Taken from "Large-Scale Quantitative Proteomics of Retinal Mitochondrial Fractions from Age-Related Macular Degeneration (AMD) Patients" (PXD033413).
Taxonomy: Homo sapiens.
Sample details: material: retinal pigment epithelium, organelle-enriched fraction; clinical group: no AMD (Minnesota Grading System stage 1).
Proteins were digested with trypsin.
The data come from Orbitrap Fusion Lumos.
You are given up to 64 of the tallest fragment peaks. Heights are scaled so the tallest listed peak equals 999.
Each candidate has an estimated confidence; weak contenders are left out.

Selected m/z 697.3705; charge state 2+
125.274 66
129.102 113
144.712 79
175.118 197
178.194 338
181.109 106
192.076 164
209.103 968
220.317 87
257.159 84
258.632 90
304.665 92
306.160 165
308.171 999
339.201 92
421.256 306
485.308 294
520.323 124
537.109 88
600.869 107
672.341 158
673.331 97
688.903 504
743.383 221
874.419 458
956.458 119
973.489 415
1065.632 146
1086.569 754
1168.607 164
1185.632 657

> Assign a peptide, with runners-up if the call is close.
AHVIVMAATNRPN - firm

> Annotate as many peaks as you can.
181.109	a2
209.103	b2
308.171	b3
421.256	b4
520.323	b5
672.341	y6
743.383	y7
874.419	y8
956.458	y9-NH3
973.489	y9
1086.569	y10
1168.607	y11-NH3
1185.632	y11

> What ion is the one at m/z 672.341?
Ion y6 is the peak at m/z 672.341: the last 6 residues (ATNRPN), charge 1+.

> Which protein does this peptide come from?
Transitional endoplasmic reticulum ATPase (VCP, P55072), residues 339 to 351.